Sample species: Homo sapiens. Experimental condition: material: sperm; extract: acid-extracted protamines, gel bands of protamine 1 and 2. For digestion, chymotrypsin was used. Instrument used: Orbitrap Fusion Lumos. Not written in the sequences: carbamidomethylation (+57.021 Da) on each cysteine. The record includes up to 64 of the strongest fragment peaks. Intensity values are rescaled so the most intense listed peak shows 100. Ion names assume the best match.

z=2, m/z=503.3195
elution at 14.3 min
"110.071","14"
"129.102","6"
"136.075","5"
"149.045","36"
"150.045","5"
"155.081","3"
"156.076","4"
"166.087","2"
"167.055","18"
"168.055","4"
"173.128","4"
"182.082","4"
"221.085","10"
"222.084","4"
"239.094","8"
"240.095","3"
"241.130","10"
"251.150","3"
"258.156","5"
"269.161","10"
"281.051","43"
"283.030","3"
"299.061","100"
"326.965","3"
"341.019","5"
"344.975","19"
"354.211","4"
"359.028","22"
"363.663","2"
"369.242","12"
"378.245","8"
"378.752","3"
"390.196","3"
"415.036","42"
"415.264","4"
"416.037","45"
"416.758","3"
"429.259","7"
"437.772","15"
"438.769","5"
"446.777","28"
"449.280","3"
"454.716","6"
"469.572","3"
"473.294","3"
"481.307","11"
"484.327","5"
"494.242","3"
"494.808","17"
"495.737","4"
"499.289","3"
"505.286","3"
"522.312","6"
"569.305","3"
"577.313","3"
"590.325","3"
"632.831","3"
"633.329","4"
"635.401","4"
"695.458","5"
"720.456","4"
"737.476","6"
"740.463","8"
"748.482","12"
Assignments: 494.808 -> precursor-NH3 2+, 437.772 -> b7 2+, 110.071 -> imm. H, 748.482 -> y6, 369.242 -> b6 2+, 241.130 -> b2-NH3, 269.161 -> y2, 429.259 -> b7-NH3 2+, 522.312 -> y4, 737.476 -> b6, 484.327 -> b4, 258.156 -> b2, 635.401 -> y5, 720.456 -> b6-NH3, 354.211 -> b3-NH3, 505.286 -> y4-NH3, 251.150 -> y2-H2O
Best candidate: TRIIPRHL, probability 99%
Modifications: none
Chemical formula: C45H80N16O10
Theoretical neutral mass: 1004.6243 Da
Error: +0.1 ppm
Explained intensity: 21%
Bond coverage: 5 of 7
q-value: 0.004
Order not shown by the fragments: T1-R2, P5-R6